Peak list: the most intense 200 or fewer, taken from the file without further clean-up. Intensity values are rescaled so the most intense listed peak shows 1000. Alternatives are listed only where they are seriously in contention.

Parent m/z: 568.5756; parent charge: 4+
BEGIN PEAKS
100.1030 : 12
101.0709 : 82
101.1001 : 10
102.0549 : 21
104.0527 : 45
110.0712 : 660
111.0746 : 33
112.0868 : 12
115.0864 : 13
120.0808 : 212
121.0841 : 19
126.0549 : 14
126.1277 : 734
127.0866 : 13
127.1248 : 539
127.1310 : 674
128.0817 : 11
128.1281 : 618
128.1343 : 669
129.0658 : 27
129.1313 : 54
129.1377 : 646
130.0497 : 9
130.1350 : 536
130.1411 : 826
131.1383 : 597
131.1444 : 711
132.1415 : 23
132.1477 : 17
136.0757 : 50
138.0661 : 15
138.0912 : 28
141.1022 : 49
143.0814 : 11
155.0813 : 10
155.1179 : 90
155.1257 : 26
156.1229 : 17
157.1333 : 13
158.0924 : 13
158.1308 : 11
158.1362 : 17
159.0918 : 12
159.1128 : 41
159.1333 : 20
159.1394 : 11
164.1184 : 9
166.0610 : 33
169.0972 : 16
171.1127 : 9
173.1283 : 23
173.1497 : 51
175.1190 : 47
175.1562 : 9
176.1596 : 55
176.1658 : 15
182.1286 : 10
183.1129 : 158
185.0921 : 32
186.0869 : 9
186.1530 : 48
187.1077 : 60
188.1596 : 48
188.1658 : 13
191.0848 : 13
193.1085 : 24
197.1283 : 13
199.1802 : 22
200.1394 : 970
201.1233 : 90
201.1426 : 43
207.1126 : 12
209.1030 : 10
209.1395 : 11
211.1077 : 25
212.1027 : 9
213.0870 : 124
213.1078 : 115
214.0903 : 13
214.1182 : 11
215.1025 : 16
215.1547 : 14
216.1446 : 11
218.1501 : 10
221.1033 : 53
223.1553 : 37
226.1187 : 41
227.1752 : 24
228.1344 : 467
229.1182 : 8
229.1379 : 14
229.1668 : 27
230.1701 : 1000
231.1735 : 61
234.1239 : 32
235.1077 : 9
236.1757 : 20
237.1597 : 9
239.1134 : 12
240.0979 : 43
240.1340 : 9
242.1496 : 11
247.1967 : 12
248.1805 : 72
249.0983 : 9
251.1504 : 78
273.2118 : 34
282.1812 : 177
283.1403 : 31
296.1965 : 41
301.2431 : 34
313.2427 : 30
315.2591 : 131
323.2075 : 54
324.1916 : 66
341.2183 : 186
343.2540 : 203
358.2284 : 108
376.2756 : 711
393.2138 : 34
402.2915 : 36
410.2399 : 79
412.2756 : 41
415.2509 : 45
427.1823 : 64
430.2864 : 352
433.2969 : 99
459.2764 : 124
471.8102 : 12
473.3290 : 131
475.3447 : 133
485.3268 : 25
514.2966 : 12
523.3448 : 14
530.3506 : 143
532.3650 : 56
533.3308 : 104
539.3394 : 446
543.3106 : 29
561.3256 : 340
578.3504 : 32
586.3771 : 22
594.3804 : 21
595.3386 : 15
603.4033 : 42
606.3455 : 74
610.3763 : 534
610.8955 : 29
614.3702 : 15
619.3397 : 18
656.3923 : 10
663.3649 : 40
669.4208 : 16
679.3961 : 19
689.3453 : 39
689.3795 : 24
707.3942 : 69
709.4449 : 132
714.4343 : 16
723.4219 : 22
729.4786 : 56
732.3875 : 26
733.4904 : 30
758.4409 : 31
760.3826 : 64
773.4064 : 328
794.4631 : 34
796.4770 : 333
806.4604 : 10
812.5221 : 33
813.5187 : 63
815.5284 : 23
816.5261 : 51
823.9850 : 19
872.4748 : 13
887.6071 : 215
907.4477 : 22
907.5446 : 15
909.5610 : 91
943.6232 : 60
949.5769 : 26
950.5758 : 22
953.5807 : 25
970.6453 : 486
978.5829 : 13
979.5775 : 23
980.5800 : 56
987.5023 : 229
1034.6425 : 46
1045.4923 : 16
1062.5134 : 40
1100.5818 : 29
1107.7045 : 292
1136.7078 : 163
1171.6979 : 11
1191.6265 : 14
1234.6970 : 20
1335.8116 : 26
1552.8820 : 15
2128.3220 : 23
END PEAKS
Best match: [TMT6plex]-ISMPDVDLHM[Oxidation]K[TMT6plex]GPK[TMT6plex]
Assignment confidence: high
Modifications: a TMT 6/10/11-plex tag on the N-terminus, oxidation on M10, a TMT 6/10/11-plex tag on K11 and a TMT 6/10/11-plex tag on K14; Formula: C92[13C]12H174N21[15N]3O27S2; Calculated mass: 2270.2735 Da; Error: -0.1 ppm; Share of listed intensity explained: 59%; Bonds covered: 12 of 13; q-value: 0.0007; Protein match: Neuroblast differentiation-associated protein AHNAK (AHNAK, Q09666); Protein's organism: Homo sapiens; Measured neutral mass: 2270.273 Da
Fragment matches:
imm. M 104.0527
imm. H 110.0712
imm. H iso1 111.0746
tag reporter 126.1277
tag reporter 127.1248
tag reporter 127.1310
tag reporter 128.1281
tag reporter 128.1343
tag reporter 129.1313
tag reporter 129.1377
tag reporter 130.1350
tag reporter 130.1411
tag reporter 131.1383
tag reporter 131.1444
tag reporter iso1 132.1415
tag reporter iso1 132.1477
whole tag 230.1701
whole tag iso1 231.1735
a1 315.2591
b1 343.2540
y1 376.2756
a2 402.2915
b2-H2O 412.2756
internal PDVD 427.1823
b2 430.2864
y2 473.3290
y3 530.3506
a3 533.3308
b3-H2O 543.3106
b3 561.3256
b5 773.4064
b6 872.4748
y4 887.6071
y5-CH4SO 970.6453
b7 987.5023
y5 1034.6425
b8 1100.5818
y6-CH4SO 1107.7045
y6 1171.6979
y8-CH4SO 1335.8116

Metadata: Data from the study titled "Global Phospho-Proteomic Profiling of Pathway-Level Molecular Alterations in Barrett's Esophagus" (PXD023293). The sample originates from Homo sapiens. The sample: material: esophageal biopsy; multiplexed: Barrett's esophagus, paired adjacent normal and non-Barrett's control biopsies. The protein sample was treated with trypsin for digestion. Instrument for these spectra: Q Exactive HF-X. These are deconvoluted peaks, so an ion of higher charge, the precursor included, can appear at its 1+ m/z.